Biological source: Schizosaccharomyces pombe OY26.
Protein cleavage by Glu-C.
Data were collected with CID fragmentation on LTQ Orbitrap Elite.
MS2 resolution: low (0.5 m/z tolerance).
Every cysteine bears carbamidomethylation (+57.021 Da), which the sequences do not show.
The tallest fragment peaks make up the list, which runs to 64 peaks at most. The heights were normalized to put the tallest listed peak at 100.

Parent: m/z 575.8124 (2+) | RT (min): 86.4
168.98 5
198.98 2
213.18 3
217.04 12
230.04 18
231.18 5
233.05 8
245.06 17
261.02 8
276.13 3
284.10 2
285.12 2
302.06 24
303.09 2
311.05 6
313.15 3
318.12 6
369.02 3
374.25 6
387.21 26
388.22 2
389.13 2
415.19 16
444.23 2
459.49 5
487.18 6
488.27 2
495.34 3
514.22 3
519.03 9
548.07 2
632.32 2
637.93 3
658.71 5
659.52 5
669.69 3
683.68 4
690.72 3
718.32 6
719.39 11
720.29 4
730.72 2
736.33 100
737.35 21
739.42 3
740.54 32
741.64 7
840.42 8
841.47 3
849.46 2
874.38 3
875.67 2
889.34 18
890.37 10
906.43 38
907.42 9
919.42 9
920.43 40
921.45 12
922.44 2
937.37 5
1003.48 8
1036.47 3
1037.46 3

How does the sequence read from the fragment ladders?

Taking the precursor at m/z 575.8124 with its charge of 2+, we get a neutral mass of 1149.610 Da.

y fragments, read from the C-terminus, starting with one water and one proton (19.018):
y2 311.05: +292.03 = perhaps E + Y (order unknown)
y? 736.33: +425.28 = unidentified residues
y? 849.46: +113.13 = L/I
y? 906.43: +56.97 = G
y? 1037.46: +131.03 = M
From the last y ion to the whole peptide (MH+): 113.16 = L/I

b series from the N-terminal end, starting value H+ (1.007):
b2 245.06: +244.05 = perhaps D + E, or F + P, or L/I + M, or M(+15.99) + P (order unknown)
b3 302.06: +57.00 = G
b4 415.19: +113.13 = L/I
b? 739.42: +324.23 = unidentified residues
b? 840.42: +101.00 = T
b? 1003.48: +163.06 = Y
How far from the last b ion to MH+ minus water? 129.13 = E

Putting the steps together: LMGL{324.23}TYE. This is not a full sequence. Mass does not tell L from I, so L stands for either.

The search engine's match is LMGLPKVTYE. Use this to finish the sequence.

324.23 = PKV (calculated 324.216)
Calculated mass 1149.610 Da; observed 1149.610 Da.

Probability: 0.99
Annotation: 217.04 a2; 245.06 b2; 284.10 b3-H2O; 302.06 b3; 311.05 y2; 387.21 a4; 415.19 b4; 519.03 y9++; 718.32 y6-H2O; 719.39 y6-NH3; 720.29 y6-NH3 13C; 736.33 y6; 737.35 y6 13C; 739.42 b7; 840.42 b8; 841.47 b8 13C; 849.46 y7; 889.34 y8-NH3; 890.37 y8-NH3 13C; 906.43 y8; 907.42 y8 13C; 1003.48 b9; 1037.46 y9